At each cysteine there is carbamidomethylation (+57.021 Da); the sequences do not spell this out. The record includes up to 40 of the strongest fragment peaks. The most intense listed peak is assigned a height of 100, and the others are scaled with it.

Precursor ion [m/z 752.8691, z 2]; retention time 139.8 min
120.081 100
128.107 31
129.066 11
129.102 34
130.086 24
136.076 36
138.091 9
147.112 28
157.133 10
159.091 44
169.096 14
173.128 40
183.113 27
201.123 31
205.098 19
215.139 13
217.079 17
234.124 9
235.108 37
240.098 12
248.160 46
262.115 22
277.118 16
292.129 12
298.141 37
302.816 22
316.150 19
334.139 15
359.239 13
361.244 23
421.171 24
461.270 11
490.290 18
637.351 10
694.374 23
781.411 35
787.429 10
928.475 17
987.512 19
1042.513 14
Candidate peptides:
- VTDFNFSGFEITK	99%
Modifications: none | Formula: C70H101N15O22 | Monoisotopic mass: 1503.7246 Da | Error: -0.6 ppm | Explained intensity: 69% | Backbone bonds with an ion: 11 of 12 | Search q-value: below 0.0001 | Organism: Proteus mirabilis
Matched peaks:
120.081,imm F
129.102,y1-H2O
130.086,y1-NH3
147.112,y1
173.128,a2
183.113,b2-H2O
201.123,b2
205.098,int GF
215.139,int IT
235.108,int FS
248.160,y2
277.118,int FE
292.129,int FSG
298.141,b3-H2O
316.150,b3
334.139,int GFE
361.244,y3
421.171,int SGFE
490.290,y4
637.351,y5
694.374,y6
781.411,y7
928.475,y8
1042.513,y9

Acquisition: Species in the dataset: Candida albicans and Proteus mirabilis HI4320. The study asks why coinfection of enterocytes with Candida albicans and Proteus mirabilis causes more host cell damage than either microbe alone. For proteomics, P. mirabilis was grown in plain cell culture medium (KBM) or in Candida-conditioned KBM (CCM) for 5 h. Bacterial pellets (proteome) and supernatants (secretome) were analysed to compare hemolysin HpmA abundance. Recorded for this sample: strain: HI4320; medium: KBM cell culture medium; treatment: none (unconditioned medium); time: 5 h. Digestion: trypsin. Measured on Q Exactive HF.